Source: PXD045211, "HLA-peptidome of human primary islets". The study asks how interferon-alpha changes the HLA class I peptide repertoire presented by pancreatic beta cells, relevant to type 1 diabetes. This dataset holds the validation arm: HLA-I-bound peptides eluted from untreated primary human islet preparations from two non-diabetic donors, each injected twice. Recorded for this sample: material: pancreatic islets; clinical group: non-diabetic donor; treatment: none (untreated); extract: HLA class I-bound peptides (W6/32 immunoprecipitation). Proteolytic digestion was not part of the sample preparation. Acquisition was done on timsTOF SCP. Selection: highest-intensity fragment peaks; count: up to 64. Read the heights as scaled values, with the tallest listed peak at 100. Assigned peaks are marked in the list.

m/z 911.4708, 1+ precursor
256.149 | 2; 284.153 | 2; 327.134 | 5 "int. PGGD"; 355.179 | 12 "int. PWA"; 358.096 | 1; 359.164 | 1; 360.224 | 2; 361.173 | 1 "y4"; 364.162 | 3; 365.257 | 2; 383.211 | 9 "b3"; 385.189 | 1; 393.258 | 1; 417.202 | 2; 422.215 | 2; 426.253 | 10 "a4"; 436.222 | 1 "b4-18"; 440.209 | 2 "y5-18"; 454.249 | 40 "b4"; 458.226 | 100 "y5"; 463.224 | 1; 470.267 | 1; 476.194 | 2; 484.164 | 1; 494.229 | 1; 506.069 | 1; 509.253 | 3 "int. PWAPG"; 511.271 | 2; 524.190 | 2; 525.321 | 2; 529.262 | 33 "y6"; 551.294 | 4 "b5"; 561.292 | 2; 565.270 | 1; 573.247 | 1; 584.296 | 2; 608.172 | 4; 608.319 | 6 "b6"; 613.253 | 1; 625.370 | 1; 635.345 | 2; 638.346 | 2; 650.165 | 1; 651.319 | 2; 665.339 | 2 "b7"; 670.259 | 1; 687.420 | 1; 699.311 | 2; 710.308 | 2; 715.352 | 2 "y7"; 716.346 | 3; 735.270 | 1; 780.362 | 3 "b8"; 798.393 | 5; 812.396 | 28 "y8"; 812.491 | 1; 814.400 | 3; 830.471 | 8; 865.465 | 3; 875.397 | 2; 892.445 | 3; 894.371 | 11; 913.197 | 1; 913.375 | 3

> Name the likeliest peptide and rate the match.
VPWAPGGDL
Probability correct: 99%
Lower-ranked matches: n/a

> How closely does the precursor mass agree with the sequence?
The theoretical m/z is 911.4621, which gives an error of +9.5 ppm.

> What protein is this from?
E3 ubiquitin-protein ligase RNF149 (RNF149, Q8NC42), residues 79 to 87.

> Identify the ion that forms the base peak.
The signal at m/z 458.226 is annotated y5: the last 5 residues (PGGDL), charge 1+.